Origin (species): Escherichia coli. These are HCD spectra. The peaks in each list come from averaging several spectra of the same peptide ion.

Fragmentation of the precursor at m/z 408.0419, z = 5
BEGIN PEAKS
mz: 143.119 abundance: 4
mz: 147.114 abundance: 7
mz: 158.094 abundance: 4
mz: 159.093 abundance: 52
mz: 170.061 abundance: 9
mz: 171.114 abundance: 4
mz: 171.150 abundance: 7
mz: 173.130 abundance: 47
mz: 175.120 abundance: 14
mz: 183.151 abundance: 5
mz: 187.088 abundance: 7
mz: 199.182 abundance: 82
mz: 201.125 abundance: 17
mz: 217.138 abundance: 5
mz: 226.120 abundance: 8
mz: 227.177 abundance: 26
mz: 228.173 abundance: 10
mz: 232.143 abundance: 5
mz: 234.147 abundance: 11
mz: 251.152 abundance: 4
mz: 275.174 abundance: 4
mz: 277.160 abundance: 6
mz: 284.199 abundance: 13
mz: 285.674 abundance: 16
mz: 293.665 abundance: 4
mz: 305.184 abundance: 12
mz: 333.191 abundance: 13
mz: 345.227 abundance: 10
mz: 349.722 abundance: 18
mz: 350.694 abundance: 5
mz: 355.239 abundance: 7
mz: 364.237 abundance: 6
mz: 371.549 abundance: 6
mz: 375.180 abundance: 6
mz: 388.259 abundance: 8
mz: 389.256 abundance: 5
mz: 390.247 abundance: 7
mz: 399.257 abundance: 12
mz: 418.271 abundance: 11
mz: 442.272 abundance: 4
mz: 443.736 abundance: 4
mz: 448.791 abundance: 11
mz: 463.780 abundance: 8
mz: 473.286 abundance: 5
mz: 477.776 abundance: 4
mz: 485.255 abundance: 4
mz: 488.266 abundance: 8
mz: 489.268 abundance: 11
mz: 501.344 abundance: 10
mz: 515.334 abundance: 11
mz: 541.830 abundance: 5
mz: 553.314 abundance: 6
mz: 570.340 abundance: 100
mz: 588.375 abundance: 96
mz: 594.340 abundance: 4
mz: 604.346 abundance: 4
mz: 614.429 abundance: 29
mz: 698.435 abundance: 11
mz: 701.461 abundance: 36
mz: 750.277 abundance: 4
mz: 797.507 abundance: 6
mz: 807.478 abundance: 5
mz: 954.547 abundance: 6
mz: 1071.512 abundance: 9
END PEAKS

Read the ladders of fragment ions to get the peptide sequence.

The 5+ precursor ion, m/z 408.0419, has neutral mass 2035.173 Da.

y ions, from the C-terminus, starting at water plus a proton (19.018):
y1 175.120: +156.102 = R
y2 232.143: +57.023 = G
y3 345.227: +113.084 = L/I
y4 473.286: +128.059 = Q
y5 570.340: +97.054 = P
y6 698.435: +128.095 = K
y7 797.507: +99.072 = V
Going from the last y ion to the whole peptide (MH+): 1238.67 = unidentified residues

Stepping through the b ions from the N-terminus, beginning from a proton (1.007):
b2 227.177: +226.170 = perhaps L/I + L/I
b3 364.237: +137.060 = H
b? 807.478: +443.241 = unidentified residues
b? 954.547: +147.069 = F

Between the cleavages of b 954.547 and y 797.507, by the precursor mass: 285.13 = a gap (could be E + R, or V + W, in either order)

Partial sequence: <226.170>H<443.241>F<285.13>VKPQLGR. L stands for leucine or isoleucine, which have the same mass.

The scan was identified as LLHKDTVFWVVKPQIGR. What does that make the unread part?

LL weighs 226.168, for the gap of 226.170.
KDTV weighs 443.238, for the gap of 443.241.
WV weighs 285.148, for the gap of 285.13.
The peptide's calculated mass is 2035.173 Da.

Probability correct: 99%
Explained peaks:
- y1 +R, 175.120
- y2 +G, 232.143
- y3 +I, 345.227
- y4 +Q, 473.286
- y5 +P, 570.340
- y5^2, 285.674
- y6 +K, 698.435
- y6^2, 349.722
- y7 +V, 797.507
- y7^2, 399.257
- y8^2 +V, 448.791
- y9^2 +W, 541.830
- b2 +LL, 227.177
- b3 +H, 364.237
- b7, 807.478
- b8 +F, 954.547
- b8^2, 477.776
- y1-NH3, 158.094
- y5-NH3, 553.314
- y5-NH3^2, 277.160
- a2, 199.182
- IG-CO internal, 143.119
- IG internal, 171.114
- TV-CO internal, 173.130
- TV internal, 201.125
- PQ internal, 226.120
- VK internal, 228.173
- LH internal, 251.152
- Imm-W, 159.093